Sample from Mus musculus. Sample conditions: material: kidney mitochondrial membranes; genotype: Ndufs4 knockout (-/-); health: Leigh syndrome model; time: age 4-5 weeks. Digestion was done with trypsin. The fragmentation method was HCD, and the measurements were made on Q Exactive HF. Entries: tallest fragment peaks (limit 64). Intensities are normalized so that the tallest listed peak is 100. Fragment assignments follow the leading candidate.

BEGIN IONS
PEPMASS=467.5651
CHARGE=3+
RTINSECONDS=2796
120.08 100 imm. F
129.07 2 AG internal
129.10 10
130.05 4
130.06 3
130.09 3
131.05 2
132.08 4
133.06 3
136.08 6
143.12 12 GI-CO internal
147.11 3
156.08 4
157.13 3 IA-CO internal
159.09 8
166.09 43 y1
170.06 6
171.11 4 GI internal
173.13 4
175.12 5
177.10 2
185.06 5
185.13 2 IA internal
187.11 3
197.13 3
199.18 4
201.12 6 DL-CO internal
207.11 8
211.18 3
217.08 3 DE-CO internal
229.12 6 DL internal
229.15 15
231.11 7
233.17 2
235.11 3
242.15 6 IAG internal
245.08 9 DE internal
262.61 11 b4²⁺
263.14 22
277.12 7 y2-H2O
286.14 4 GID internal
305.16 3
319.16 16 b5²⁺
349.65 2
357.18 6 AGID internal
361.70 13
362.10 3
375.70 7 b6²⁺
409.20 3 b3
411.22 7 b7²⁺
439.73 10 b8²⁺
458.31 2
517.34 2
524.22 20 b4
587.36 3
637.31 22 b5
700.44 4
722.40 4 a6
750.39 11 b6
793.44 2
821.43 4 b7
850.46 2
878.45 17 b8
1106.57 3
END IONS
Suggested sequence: DRHDLIAGIDEF
Conf.: 0.99
Lower-ranked matches: none found
Modifications: none; Elemental formula: C61H93N17O21; Monoisotopic mass: 1399.6732 Da; Precursor error: +0.2 ppm; Intensity explained: 66%; Backbone bonds with an ion: 7 of 11; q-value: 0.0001; Protein's organism: Mus musculus; Peptide ends: one end was not made by the enzyme